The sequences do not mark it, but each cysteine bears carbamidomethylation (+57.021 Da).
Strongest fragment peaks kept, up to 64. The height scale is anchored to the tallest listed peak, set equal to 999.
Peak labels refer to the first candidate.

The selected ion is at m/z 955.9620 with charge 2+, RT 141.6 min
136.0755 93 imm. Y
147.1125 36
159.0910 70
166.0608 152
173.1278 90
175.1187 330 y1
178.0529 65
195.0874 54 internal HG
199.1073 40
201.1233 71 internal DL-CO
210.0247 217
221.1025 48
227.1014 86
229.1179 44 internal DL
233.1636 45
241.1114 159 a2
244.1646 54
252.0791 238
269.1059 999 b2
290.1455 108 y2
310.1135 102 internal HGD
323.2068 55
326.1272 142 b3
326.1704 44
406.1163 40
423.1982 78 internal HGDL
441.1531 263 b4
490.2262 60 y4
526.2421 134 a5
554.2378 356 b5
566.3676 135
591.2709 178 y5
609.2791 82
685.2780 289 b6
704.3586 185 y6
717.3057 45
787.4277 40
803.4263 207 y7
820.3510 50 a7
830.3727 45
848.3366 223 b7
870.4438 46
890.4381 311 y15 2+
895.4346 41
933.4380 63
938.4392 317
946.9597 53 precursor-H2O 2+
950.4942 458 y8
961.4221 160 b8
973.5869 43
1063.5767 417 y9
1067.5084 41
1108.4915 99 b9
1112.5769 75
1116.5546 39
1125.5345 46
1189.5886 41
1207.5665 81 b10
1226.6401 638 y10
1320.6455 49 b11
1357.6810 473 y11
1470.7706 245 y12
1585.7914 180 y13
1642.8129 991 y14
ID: MHGDLMYLFVITAEDR (99%)
PTMs: none
Calculated monoisotopic mass: 1909.9066 Da
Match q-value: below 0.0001
Order not shown by the fragments: A13-E14

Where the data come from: The study covers Homo sapiens and Mus musculus. The sample was digested using trypsin. Instrument: Q Exactive.